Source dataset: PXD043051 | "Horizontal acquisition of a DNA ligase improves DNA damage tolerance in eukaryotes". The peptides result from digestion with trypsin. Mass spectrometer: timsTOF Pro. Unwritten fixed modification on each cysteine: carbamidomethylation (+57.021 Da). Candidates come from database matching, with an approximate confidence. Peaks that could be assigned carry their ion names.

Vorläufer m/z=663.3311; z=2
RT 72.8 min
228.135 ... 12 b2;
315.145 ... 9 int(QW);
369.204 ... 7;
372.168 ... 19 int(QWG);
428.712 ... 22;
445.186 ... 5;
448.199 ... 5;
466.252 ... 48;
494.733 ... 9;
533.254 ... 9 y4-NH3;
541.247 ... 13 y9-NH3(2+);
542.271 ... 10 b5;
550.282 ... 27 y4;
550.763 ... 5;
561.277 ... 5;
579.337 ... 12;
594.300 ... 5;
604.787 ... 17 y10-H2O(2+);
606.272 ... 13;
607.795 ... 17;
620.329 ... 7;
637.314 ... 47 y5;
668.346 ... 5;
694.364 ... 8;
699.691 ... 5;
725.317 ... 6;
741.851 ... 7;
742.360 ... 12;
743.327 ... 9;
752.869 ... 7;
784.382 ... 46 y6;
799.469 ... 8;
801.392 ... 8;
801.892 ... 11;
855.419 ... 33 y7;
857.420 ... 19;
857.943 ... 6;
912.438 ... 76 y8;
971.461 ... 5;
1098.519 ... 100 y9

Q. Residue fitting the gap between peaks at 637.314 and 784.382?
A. gap=147.068; residue=phenylalanine (F); residue mass=147.068

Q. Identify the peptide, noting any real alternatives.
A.
* VQWGAFSPMFR - 99%

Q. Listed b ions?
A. b2 and b5.

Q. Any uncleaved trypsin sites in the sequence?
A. None present.